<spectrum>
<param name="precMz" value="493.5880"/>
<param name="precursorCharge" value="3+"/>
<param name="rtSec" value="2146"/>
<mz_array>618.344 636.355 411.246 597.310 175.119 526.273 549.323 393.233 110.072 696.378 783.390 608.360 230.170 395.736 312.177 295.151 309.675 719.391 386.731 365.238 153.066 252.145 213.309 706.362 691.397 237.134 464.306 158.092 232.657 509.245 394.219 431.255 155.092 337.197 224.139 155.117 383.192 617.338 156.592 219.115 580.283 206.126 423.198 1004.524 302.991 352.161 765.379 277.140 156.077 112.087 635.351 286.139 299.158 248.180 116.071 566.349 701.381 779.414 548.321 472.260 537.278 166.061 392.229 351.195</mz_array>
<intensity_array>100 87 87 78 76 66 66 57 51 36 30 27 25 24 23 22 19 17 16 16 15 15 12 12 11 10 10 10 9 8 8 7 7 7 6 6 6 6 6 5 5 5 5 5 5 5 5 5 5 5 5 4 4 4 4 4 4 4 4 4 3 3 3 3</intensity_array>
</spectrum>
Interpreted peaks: y1 +R (175.119), y2 +H (312.177), y2²⁺ (156.592), y3 +V (411.246), y3²⁺ (206.126), y4 +D (526.273), y5 +A (597.310), y5²⁺ (299.158), y6 +V (696.378), b1 +(tmt)-Y (393.233), b3 +VG (549.323), b4 +S (636.355), b5 +M(ox) (783.390), y1-NH3 (158.092), y2-NH3 (295.151), y3-NH3 (394.219), y4-NH3 (509.245), y5-NH3 (580.283), y7-CH4SO (779.414), b4-H2O (618.344), b5-CH4SO (719.391), b5-H2O (765.379), b8-CH4SO (1004.524), a1 (365.238), a2 (464.306), a4 (608.360), prec-CH4SO³⁺ (472.260), VH internal (237.134), VAD internal (286.139), DVH internal (352.161), ADVH internal (423.198), imm H (110.072), imm R-NH3 (112.087), intact tag (230.170)
Possible identities:
#1 (tmt)-YVGSM(ox)VADVHR, 0.99
PTMs: a TMT 6/10/11-plex tag on the N-terminus and oxidation on M5
Formula: C61[13C]4H104N17[15N]O19S
Calculated mass: 1477.7550 Da
Precursor mass error: -8.7 ppm
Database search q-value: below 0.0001
Neutral mass: 1477.742 Da
Order not fixed by the main ion series: V2-G3

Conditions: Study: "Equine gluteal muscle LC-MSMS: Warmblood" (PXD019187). Biological source: Equus caballus. Experimental condition: strain: Warmblood; material: gluteus medius muscle; mixed groups: myofibrillar myopathy and control horses in one TMT10 set; extract: RIPA buffer protein extract, tryptic peptides. Proteins were cut into peptides with trypsin. Instrument used: Q Exactive HF.